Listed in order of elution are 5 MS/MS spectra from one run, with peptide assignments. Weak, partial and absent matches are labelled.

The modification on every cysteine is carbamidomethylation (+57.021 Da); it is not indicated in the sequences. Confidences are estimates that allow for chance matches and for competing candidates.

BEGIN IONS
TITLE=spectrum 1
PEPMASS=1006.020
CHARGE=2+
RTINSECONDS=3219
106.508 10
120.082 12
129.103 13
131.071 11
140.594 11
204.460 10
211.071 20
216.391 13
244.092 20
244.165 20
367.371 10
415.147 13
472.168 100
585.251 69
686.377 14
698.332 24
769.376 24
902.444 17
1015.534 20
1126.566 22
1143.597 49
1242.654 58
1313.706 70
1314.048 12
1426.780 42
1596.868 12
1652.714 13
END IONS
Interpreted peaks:
244.165,y2
686.377,y6
902.444,y8
1015.534,y9
1143.597,y10
1242.654,y11
1313.706,y12
1426.780,y13
1596.868,y15
415.147,b4
472.168,b5
585.251,b6
698.332,b7
769.376,b8
129.103,y1-18
1126.566,y10-17
211.071,b2-18
244.092,internal DQ
Possible identities:
* (+42.01)-DAGEGLLAVQITDQEGKPK, probability 75%
* another sequence or form, probability 25%
Observed mass: 2010.025 Da

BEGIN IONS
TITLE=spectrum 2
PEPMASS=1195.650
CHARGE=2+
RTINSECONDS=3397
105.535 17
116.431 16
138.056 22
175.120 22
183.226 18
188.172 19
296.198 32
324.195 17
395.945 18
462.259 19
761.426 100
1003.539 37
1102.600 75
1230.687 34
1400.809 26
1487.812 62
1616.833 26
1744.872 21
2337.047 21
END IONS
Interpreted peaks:
175.120,y1
761.426,y7
1003.539,y9
1102.600,y10
1230.687,y11
1400.809,y13
1487.812,y14
296.198,b3-18
Possible identities:
* LTVMSLQESGLKVNQPASFAIR selected as M+1, probability 85%
* another sequence or form, probability 15%
Share of listed intensity explained: 64%
Cleavages seen: 7 of 21
Observed mass: 2389.285 Da (M+1 peak)

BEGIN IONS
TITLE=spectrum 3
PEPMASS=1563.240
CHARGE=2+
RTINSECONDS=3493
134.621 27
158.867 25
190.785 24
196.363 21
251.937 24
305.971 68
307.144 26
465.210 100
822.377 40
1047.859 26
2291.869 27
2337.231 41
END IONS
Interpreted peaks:
307.144,y2
465.210,y4
822.377,y7
Possible identities:
* DAGYGGISLAVEGPSKVDIQTEDLEDGTCK selected as M+1, probability 60%
* another sequence or form, probability 40%
Observed mass: 3124.465 Da (M+1 peak)

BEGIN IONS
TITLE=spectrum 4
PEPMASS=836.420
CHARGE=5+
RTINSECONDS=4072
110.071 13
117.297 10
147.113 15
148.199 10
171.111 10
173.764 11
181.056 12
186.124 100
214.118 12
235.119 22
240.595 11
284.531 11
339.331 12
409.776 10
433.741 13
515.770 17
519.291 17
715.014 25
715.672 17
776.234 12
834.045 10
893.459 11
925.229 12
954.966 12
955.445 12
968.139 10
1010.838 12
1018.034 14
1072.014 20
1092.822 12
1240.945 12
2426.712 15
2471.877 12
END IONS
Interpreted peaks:
147.113,y1
893.459,y7
515.770,y8(2+)
954.966,y15(2+)
1072.014,y17(2+)
715.014,y17(3+)
1240.945,y31(3+)
214.118,b2
1018.034,b18(2+)
186.124,a2
235.119,internal PH
110.071,Imm-H
Possible identities:
* NVN(+0.98)QSLLELHKLATDKNDPHLCDFIETHYLNEQVK selected as M+1, probability 25%
* NVNQSLLELHKLATDKN(+0.98)DPHLCDFIETHYLNEQVK selected as M+1, probability 15%
* NVNQSLLELHKLATDKNDPHLCDFIETHYLNEQVK selected as M+2, probability 10%
* NVNQ(+0.98)SLLELHKLATDKNDPHLCDFIETHYLNEQVK selected as M+1, probability 5%
* another sequence or form, probability 45%
Observed mass: 4177.064 Da (M+1 peak)

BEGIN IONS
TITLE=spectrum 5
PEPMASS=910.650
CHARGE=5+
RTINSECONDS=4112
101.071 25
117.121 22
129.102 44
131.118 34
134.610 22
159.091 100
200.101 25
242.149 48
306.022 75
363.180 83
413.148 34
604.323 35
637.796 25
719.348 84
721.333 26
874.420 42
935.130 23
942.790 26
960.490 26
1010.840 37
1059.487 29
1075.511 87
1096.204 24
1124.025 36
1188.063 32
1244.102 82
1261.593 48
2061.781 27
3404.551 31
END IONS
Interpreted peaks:
363.180,y3
604.323,y5
719.348,y6
960.490,y8
1075.511,y9
1261.593,y10
637.796,b12(2+)
200.101,internal GAA
242.149,internal LGA
101.071,Imm-Q
159.091,Imm-W
Possible identities:
* KIEDLGAAM(+15.99)EEALILDNKYTEHSTVGLAQQWDQLDQLGMR selected as M+3, probability 30%
* KIEDLGAAM(+15.99)EEALILDN(+0.98)KYTEHSTVGLAQQWDQLDQLGMR selected as M+2, probability 20%
* another sequence or form, probability 50%
Observed mass: 4548.214 Da (M+3 peak)

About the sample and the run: organism=Homo sapiens. Recorded for this sample: run type: fraction series; material: kidney cortex biopsy, pooled; fraction: gel slice 04. The digesting enzyme was trypsin. Data acquired on Q Exactive HF.